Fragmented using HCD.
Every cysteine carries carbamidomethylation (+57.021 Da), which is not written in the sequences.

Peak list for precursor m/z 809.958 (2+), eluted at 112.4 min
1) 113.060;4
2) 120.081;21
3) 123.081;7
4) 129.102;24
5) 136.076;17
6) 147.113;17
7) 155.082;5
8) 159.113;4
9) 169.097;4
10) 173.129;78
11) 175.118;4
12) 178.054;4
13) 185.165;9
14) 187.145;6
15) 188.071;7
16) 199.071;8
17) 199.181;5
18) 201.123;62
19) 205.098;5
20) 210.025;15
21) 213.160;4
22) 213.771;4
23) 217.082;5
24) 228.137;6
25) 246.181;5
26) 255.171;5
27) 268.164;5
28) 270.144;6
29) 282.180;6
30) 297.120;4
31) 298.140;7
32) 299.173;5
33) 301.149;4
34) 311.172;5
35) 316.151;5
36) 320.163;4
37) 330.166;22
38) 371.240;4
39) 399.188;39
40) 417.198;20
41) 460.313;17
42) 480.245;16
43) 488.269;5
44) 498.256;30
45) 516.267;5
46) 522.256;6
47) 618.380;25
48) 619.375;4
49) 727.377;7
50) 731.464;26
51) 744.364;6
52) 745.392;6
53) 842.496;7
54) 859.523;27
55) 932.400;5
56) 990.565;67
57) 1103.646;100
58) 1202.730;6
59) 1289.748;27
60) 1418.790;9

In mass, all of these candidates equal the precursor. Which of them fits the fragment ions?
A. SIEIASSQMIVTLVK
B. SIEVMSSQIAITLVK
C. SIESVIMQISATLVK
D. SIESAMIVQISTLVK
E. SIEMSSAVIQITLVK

(C)

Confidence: very high
Peak identities: 147.113 [y1+], 246.181 [y2+], 460.313 [y4+], 618.380 [y6+], 731.464 [y7+], 859.523 [y8+], 990.565 [y9+], 1103.646 [y10+], 1289.748 [y12+], 1418.790 [y13+], 201.123 [b2+], 330.166 [b3+], 417.198 [b4+], 516.267 [b5+], 129.102 [y1-H2O+], 842.496 [y8-NH3+], 399.188 [b4-H2O+], 498.256 [b5-H2O+], 173.129 [a2+], 488.269 [a5+], 185.165 [internal-VI-CO], 199.071 [internal-ES-H2O], 213.160 [internal-VI], 217.082 [internal-ES], 298.140 [internal-ESV-H2O], 316.151 [internal-ESV]